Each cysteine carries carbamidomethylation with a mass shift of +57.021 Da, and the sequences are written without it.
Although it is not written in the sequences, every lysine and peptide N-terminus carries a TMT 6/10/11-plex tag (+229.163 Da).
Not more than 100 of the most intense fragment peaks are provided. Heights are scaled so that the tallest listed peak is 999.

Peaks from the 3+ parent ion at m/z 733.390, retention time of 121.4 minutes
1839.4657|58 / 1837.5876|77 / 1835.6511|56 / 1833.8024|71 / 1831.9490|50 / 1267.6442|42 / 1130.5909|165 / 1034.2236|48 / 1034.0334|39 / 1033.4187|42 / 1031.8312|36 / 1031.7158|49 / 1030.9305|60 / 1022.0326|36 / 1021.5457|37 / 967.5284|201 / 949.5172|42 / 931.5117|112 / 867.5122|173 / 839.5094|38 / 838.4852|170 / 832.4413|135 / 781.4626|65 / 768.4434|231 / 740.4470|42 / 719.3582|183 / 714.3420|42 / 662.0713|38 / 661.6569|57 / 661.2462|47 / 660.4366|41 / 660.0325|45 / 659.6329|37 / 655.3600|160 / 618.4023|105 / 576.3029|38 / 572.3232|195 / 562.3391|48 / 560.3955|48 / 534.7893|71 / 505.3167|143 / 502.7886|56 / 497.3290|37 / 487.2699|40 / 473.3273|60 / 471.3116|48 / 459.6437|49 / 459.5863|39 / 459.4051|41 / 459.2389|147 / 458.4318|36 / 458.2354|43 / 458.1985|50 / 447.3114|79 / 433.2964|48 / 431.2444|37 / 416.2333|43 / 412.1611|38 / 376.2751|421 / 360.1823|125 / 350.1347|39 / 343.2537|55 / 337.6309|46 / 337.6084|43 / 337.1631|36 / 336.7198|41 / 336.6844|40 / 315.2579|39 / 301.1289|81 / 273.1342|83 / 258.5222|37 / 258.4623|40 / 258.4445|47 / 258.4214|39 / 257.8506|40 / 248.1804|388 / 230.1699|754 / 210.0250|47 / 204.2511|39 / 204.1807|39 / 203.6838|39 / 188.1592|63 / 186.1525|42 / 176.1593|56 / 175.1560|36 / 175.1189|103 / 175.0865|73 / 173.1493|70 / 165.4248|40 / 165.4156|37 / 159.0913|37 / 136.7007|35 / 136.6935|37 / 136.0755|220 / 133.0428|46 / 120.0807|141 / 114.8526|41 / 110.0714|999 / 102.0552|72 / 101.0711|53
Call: GGDLM(ox)LVHYEGYLEK (confident)
Formula: C94[13C]8H158N20[15N]2O29S | Share of listed intensity explained: 54% | Bond coverage: 12 of 14 | Taxon: Mus musculus | Measured neutral mass: 2197.148 Da | Residues the ladder does not order: G1-D3
Fragment assignments: 102.0552 = immonium E, 110.0714 = immonium H, 136.0755 = immonium Y, 230.1699 = tag ion, 350.1347 = internal YEG, 376.2751 = y_1, 431.2444 = a_3, 459.2389 = b_3, 505.3167 = y_2, 534.7893 = b_8 2+, 572.3232 = b_4, 618.4023 = y_3, 655.3600 = b_5-CH4SO, 719.3582 = b_5, 768.4434 = b_6-CH4SO, 781.4626 = y_4, 832.4413 = b_6, 838.4852 = y_5, 867.5122 = b_7-CH4SO, 931.5117 = b_7, 949.5172 = y_6-H2O, 967.5284 = y_6, 1130.5909 = y_7, 1267.6442 = y_8

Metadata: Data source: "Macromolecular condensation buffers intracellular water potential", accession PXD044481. This one is from Mus musculus. The sample: material: primary lung fibroblasts; tmt channels: control, hypoosmotic, hyperosmotic, low temperature, high temperature (duplicates) mixed in one run. Cleavage enzyme: trypsin. The instrument was Q Exactive, and the fragmentation method was HCD.